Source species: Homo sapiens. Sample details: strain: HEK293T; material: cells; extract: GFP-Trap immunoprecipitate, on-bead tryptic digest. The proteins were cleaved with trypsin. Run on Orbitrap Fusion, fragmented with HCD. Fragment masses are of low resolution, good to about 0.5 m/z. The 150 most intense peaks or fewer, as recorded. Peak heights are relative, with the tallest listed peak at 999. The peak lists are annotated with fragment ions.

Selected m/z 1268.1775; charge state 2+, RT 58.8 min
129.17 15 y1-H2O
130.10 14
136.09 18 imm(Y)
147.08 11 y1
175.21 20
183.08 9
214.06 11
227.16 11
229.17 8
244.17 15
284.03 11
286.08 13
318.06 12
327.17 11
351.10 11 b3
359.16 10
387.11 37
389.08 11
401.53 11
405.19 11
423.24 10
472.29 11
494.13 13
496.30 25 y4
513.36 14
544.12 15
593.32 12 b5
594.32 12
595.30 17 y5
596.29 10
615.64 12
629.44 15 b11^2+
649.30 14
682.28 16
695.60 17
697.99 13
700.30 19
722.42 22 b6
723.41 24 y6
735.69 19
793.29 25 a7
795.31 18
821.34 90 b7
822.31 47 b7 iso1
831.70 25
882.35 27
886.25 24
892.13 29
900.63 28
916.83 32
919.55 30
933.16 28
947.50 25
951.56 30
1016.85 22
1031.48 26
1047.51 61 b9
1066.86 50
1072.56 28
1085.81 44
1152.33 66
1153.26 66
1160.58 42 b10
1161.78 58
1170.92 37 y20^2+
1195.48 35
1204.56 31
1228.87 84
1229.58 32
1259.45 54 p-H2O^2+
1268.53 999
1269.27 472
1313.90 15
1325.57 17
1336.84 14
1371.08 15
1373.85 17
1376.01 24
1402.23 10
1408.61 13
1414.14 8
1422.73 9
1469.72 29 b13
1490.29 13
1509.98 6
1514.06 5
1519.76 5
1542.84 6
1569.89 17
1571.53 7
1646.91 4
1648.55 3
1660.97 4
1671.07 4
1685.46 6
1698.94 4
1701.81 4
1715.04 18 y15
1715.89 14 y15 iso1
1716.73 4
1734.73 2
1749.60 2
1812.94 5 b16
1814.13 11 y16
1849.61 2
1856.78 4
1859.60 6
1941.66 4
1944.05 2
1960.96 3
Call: GHRIEEVPELPLVVEDKVEGYK
Confidence in the match: very strong
Competing matches: none
Modified residues: none
Formula: C114H183N29O36
Monoisotopic mass: 2534.3381 Da
Cleavages seen: 13 of 21
Organism: Homo sapiens